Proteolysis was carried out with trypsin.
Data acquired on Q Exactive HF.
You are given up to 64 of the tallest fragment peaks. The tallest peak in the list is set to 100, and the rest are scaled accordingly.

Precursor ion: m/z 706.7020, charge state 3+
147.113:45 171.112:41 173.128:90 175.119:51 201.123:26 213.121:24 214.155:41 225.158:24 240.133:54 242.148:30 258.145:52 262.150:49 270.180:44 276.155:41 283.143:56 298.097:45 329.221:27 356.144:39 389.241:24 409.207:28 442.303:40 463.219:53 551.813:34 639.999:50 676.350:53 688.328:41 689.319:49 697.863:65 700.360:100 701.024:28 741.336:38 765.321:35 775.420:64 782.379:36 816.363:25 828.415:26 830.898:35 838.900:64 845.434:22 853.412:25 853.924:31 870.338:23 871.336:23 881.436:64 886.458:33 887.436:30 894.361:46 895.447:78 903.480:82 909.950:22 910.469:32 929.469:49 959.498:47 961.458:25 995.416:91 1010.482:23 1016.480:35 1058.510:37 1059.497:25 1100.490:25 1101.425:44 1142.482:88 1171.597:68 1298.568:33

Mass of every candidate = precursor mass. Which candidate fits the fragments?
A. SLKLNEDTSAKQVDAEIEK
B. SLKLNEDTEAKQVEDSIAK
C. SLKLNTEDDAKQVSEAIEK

Choose C, SLKLNTEDDAKQVSEAIEK. The counts of b and y ions that match are 9 for A, 7 for B and 14 for C.

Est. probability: 99%
Fragment ions:
ion	m/z
a2+	173.128
y8+	903.480
y16++	895.447
y15++	838.900
y7+	775.420
y6+	676.350
y2-H2O+	258.145
y17+++	639.999
y17++	959.498
y1+	147.113
y2+	276.155
b4+	442.303
b9+	1016.480
y10++	551.813
y8-NH3+	886.458
precursor-NH3+++	701.024
b3+	329.221
b2+	201.123
y3+	389.241
Looks chimeric with: IGVFTEDEDTTGK, charge 2, m/z 706.33; its peaks: b2+ 171.112, b3+ 270.180, y7+ 765.321, y9+ 995.416, y10+ 1142.482, y12+ 1298.568